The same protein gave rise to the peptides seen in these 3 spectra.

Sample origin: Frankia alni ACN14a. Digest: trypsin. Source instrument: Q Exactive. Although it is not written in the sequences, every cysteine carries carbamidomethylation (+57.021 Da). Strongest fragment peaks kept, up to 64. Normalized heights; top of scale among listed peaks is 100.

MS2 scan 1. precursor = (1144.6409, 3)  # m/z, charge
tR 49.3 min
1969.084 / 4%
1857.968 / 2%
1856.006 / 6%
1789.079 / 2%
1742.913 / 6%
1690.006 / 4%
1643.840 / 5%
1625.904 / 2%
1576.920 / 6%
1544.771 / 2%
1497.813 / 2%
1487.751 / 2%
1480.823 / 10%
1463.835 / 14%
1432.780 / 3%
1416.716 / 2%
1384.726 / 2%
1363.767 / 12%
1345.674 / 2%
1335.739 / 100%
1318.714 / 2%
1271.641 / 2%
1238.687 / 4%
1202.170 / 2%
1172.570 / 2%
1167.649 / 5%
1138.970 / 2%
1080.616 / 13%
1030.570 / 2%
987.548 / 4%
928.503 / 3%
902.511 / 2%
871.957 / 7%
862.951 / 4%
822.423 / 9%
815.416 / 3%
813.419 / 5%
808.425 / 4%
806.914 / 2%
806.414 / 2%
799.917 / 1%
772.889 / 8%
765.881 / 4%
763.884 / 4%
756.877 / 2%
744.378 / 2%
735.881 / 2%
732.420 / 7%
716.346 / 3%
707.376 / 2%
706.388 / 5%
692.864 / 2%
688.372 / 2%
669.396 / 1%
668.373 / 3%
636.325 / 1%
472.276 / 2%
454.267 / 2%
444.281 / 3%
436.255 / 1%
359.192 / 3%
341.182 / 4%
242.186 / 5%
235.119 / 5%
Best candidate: IGSTIPHPVQGEEAAGVVLLKPASPGTGVIAGGPVR (high)
Peaks accounted for: 1335.739 (y15); 1463.835 (y16); 1080.616 (y12); 1363.767 (y29²⁺); 1480.823 (y31²⁺); 822.423 (b17²⁺); 772.889 (b16²⁺); 732.420 (y16²⁺); 871.957 (b18²⁺); 1576.920 (y17); 1742.913 (b18); 1856.006 (b19); 235.119 (internal PH); 1167.649 (y13); 1643.840 (b17); 706.388 (b7); 813.419 (b17-H2O²⁺); 242.186 (internal LK); 763.884 (b16-H2O²⁺); 341.182 (b4-H2O); 1969.084 (b20); 1690.006 (y18); 1238.687 (y14); 862.951 (b18-H2O²⁺); 668.373 (y15²⁺); 928.503 (b19²⁺); 359.192 (b4); 444.281 (a5); 1487.751 (b15); 454.267 (b5-H2O); 1544.771 (b16); 1416.716 (b14); 472.276 (b5); 1789.079 (y19); 1138.970 (parent-NH3³⁺); 1030.570 (b10); 1318.714 (y15-NH3); 1345.674 (b13); 902.511 (b9); 688.372 (b7-H2O); 744.378 (b15²⁺)

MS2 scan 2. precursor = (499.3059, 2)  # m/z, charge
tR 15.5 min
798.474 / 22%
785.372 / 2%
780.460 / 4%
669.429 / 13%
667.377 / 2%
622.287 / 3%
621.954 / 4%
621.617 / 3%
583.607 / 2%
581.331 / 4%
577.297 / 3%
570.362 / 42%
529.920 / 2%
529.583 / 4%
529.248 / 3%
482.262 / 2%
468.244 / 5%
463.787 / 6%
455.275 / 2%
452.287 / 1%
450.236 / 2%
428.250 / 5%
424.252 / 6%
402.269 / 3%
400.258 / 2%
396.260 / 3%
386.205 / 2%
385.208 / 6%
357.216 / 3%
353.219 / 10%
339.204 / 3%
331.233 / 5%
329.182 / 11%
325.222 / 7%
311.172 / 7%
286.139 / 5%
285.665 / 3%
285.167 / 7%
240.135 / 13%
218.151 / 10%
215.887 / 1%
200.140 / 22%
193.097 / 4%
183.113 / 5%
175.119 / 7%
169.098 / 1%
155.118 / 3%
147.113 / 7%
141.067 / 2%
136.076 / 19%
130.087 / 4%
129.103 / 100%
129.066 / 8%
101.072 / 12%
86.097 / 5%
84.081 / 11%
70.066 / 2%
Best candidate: AKEVPAAIAK (high)
Peaks accounted for: 129.103 (y1-H2O); 570.362 (y6); 798.474 (y8); 200.140 (b2); 240.135 (internal PAA); 669.429 (y7); 329.182 (b3); 84.081 (imm K-NH3); 353.219 (internal PAAI); 218.151 (y2); 311.172 (b3-H2O); 147.113 (y1); 463.787 (y9²⁺); 424.252 (internal PAAIA); 428.250 (b4); 183.113 (b2-NH3); 86.097 (imm L/I); 331.233 (y3); 780.460 (b8); 130.087 (y1-NH3); 402.269 (y4); 339.204 (internal VPAA); 357.216 (internal KEV); 667.377 (b7); 455.275 (y9-NH3²⁺); 400.258 (a4); 70.066 (imm P)

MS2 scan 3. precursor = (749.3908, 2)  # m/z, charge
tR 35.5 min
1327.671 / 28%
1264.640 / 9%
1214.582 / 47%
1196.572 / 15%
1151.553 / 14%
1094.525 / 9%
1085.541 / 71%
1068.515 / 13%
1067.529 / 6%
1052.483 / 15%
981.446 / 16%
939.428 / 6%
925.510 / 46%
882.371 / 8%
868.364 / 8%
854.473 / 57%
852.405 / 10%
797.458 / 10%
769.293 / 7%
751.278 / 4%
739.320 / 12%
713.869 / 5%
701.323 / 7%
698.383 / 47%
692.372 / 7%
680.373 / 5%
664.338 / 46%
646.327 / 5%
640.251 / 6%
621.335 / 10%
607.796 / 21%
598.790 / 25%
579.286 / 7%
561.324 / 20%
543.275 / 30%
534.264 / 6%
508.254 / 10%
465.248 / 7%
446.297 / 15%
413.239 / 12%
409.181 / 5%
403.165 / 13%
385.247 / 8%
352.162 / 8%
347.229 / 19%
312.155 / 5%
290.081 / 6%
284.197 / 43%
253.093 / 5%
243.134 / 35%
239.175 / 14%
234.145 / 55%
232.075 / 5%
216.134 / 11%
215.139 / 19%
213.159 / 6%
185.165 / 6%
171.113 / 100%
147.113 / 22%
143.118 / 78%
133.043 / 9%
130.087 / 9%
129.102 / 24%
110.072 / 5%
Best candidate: AVLECAGVHDVLSK (high)
Peaks accounted for: 171.113 (b2); 143.118 (a2); 1085.541 (y10); 854.473 (y8); 234.145 (y2); 698.383 (y6); 1214.582 (y11); 664.338 (y12²⁺); 925.510 (y9); 284.197 (b3); 243.134 (internal LE); 543.275 (y10²⁺); 1327.671 (y12); 598.790 (y11-H2O²⁺); 129.102 (y1-H2O); 147.113 (y1); 607.796 (y11²⁺); 561.324 (y5); 347.229 (y3); 215.139 (internal LE-CO); 1052.483 (b10); 446.297 (y4); 1196.572 (y11-H2O); 1151.553 (b11); 403.165 (internal LEC); 1068.515 (y10-NH3); 413.239 (b4); 216.134 (y2-H2O); 797.458 (y7); 133.043 (imm C(cam)); 1264.640 (b12); 130.087 (y1-NH3); 352.162 (internal VHD); 385.247 (a4); 465.248 (internal HDVL); 701.323 (b7); 1067.529 (y10-H2O); 213.159 (internal VL); 185.165 (internal VL-CO); 290.081 (internal EC); 534.264 (y10-H2O²⁺); 713.869 (y13²⁺); 409.181 (internal GVHD); 110.072 (imm H); 680.373 (y6-H2O); 232.075 (internal CA); 253.093 (internal HD)

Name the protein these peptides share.
Small ribosomal subunit protein uS5 (rpsE, Q0RRQ4).

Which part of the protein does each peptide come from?
AKEVPAAIAK (76-85), IGSTIPHPVQGEEAAGVVLLKPASPGTGVIAGGPVR (100-135), AVLECAGVHDVLSK (136-149).

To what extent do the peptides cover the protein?
60 of 202 residues (30%).